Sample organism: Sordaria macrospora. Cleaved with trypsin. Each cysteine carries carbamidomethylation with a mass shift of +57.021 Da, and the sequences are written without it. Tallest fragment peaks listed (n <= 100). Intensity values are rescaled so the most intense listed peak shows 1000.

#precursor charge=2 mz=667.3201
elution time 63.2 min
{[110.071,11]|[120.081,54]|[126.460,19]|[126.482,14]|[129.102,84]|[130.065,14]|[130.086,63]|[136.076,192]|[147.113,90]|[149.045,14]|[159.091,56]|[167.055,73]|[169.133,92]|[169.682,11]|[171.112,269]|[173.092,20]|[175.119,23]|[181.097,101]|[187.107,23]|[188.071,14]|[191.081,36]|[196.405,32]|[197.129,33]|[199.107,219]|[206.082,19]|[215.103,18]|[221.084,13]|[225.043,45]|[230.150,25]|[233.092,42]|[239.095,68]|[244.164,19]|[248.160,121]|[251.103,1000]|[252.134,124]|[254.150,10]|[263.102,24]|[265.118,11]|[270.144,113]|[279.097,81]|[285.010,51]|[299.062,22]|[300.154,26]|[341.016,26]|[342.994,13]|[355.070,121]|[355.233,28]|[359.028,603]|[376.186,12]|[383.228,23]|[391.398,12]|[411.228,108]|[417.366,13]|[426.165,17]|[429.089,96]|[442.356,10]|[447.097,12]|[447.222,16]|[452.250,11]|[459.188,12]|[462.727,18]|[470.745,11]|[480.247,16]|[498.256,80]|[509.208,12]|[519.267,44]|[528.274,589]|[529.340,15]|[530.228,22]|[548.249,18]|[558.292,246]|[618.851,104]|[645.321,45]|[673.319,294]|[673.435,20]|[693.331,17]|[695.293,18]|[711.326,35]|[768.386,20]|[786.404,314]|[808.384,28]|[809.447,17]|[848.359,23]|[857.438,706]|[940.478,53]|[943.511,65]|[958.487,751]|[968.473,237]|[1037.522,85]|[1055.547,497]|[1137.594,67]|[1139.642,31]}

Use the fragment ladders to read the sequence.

The precursor ion (m/z 667.3201, charge 2+) has a neutral mass of 1332.626 Da.

y ions read from the C-terminal end; the starting point is water plus a proton (19.018):
y1 147.113: +128.095 = K
y2 248.160: +101.047 = T
y3 411.228: +163.068 = Y
y4 558.292: +147.064 = F
y5 673.319: +115.027 = D
y6 786.404: +113.085 = L/I
y7 857.438: +71.034 = A
y8 958.487: +101.049 = T
y9 1055.547: +97.060 = P
Last y ion to whole peptide (MH+): 278.09 = a gap that fits D + Y, or M + M(+15.99) (order open)

Combined: <gap 278.09>PTALDFYTK. These steps give only the mass of each gap. Read L as L or I.

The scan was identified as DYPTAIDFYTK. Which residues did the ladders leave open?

278.09 Da is DY, whose residues add up to 278.090.
The whole peptide comes to 1332.624 Da, against 1332.626 measured.

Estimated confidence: 99%
Ions assigned:
  120.081 imm. F
  129.102 y1-H2O+
  130.086 y1-NH3+
  136.076 imm. Y
  147.113 y1+
  171.112 internal-PT-CO
  173.092 internal-TA
  181.097 internal-PT-H2O
  199.107 internal-PT
  230.150 y2-H2O+
  248.160 y2+
  251.103 a2+
  252.134 internal-PTA-H2O
  263.102 internal-DF
  265.118 internal-YT
  270.144 internal-PTA
  279.097 b2+
  300.154 internal-AID
  376.186 internal-IDF
  383.228 internal-PTAI
  411.228 y3+
  426.165 internal-DFY
  447.222 internal-AIDF
  459.188 b4-H2O+
  470.745 y8-H2O++
  498.256 internal-PTAID
  519.267 y9-H2O++
  528.274 y9++
  530.228 b5-H2O+
  558.292 y4+
  645.321 internal-PTAIDF
  673.319 y5+
  768.386 y6-H2O+
  786.404 y6+
  857.438 y7+
  940.478 y8-H2O+
  958.487 y8+
  1037.522 y9-H2O+
  1055.547 y9+